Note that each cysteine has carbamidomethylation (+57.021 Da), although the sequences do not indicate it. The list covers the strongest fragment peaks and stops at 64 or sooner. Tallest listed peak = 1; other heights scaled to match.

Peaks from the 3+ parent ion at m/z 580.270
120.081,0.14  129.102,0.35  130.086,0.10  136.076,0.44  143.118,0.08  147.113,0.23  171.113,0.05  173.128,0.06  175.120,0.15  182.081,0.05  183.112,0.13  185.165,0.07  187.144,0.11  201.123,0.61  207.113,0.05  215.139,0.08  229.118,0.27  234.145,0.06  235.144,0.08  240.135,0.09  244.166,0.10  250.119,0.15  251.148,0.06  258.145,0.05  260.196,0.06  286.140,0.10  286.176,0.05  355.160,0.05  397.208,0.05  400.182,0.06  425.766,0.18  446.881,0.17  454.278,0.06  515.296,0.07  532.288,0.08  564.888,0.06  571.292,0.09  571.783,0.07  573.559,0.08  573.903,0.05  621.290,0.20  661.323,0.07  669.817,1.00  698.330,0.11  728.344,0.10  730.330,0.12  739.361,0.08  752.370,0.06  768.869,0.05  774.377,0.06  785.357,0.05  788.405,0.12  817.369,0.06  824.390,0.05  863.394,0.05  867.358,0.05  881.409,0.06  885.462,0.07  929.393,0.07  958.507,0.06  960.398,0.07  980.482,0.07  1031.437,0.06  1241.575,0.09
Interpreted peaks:
  175.120 y1
  960.398 y8
  1031.437 y9
  1241.575 y11
  621.290 y11^2
  669.817 y12^2
  229.118 b2
  286.140 b3
  201.123 a2
  258.145 a3
Possible peptides:
- DLGN(deam)PPLASESTHEDR (prob. 45%)
- DLGNPPLASESTHEDR selected as M+1 (prob. 45%)
Source protein: Checkpoint protein HUS1 (HUS1, O60921) | Protein's organism: Homo sapiens | Precursor neutral mass: 1737.788 Da

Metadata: In terms of species, the sample is from Homo sapiens. Experimental condition: material: glioblastoma cell line cells. Method used for fragmentation: HCD.